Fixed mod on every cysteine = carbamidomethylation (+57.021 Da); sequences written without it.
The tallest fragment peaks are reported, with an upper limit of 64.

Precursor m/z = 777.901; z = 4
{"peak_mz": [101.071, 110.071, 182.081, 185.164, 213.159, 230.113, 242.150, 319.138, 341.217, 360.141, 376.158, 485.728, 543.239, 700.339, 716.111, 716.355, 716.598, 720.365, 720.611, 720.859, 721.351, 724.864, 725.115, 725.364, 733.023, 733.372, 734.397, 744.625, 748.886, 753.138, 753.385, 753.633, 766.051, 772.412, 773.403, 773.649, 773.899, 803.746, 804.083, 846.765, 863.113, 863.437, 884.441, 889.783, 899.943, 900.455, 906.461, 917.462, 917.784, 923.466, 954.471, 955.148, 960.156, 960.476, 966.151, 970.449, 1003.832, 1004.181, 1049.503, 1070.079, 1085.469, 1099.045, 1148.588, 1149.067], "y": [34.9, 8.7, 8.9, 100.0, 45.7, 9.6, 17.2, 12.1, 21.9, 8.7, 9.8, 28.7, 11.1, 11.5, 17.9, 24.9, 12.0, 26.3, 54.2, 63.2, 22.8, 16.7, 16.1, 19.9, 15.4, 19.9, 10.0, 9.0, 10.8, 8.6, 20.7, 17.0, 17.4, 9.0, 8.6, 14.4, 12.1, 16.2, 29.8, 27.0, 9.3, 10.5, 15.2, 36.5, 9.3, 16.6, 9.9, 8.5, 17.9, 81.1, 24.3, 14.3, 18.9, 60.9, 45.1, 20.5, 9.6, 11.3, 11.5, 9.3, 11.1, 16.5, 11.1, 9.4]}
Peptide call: VLQTEELVVNKQQRETKN(+0.98)SHQNKGHY
Estimated probability: 0.90
Elemental formula: C132H214N42O45 | Monoisotopic mass: 3107.5748 Da | Share of listed intensity explained: 58% | Bond coverage: 14 of 25 | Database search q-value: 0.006 | Protein match: Semenogelin-2 (SEMG2, Q02383) | Residues: 195-220 | Measured neutral mass: 3107.575 Da
Interpreted peaks:
  182.081 y(1)
  319.138 y(2)
  376.158 y(3)
  970.449 y(8)
  485.728 y(8)(2+)
  1085.469 y(9)
  543.239 y(9)(2+)
  1049.503 y(17)(2+)
  1099.045 y(18)(2+)
  733.023 y(18)(3+)
  1148.588 y(19)(2+)
  766.051 y(19)(3+)
  803.746 y(20)(3+)
  846.765 y(21)(3+)
  889.783 y(22)(3+)
  923.466 y(23)(3+)
  966.151 y(24)(3+)
  724.864 y(24)(4+)
  1003.832 y(25)(3+)
  213.159 b(2)
  341.217 b(3)
  700.339 b(6)
  1070.079 b(18)(2+)
  185.164 a(2)
  773.403 precursor-H2O(4+)
  773.649 precursor-NH3(4+)
  230.113 int(QT)
  242.150 int(LQ)
  360.141 int(TEE)
  101.071 Q immonium
  110.071 H immonium
  725.115 y(24)(4+)+i
  725.364 y(24)(4+)+2i
  773.899 precursor-NH3(4+)+i
  804.083 y(20)(3+)+i

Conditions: Source species: Homo sapiens. Sample details: material: sperm; extract: acid-extracted protamines, gel bands of protamine 1 and 2. Cleaved with chymotrypsin. The instrument was Orbitrap Fusion Lumos.